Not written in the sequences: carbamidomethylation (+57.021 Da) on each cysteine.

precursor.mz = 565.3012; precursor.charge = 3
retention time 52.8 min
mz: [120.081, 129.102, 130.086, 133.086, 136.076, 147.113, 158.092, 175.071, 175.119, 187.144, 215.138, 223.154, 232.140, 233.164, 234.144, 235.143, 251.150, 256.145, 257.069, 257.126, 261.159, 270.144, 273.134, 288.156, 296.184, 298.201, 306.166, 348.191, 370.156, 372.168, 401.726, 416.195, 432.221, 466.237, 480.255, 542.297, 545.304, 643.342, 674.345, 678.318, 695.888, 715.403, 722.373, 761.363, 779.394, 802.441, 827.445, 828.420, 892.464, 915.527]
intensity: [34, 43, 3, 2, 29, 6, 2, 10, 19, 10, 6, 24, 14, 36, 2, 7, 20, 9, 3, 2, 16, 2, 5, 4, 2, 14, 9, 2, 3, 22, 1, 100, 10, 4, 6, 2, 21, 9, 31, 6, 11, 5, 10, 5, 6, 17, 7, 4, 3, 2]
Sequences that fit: {"HLGTGPDTLKEIAEGR": "99%"}
PTMs: none; Backbone bonds with an ion: 11 of 15; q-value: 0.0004
Annotated peaks: 158.092 y1-NH3; 175.119 y1; 223.154 a2; 232.140 y2; 251.150 b2; 401.726 y7++; 432.221 y4; 466.237 b5; 545.304 y5; 643.342 y12++; 674.345 y6; 678.318 b7; 722.373 y14++; 761.363 b8-H2O; 802.441 y7; 915.527 y8

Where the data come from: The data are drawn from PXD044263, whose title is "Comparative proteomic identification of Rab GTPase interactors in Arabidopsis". The sample was prepared from Arabidopsis thaliana. Experimental condition: strain: Col-0; material: roots; treatment: naphthyl acetic acid; dose: 5 µM; time: 3 days after treatment (17 days growth); medium: 0.3x Murashige and Skoog, 1% sucrose, liquid; extract: anti-GFP co-immunoprecipitation of crosslinked microsomes. Proteolysis: trypsin. Instrument used: Q Exactive.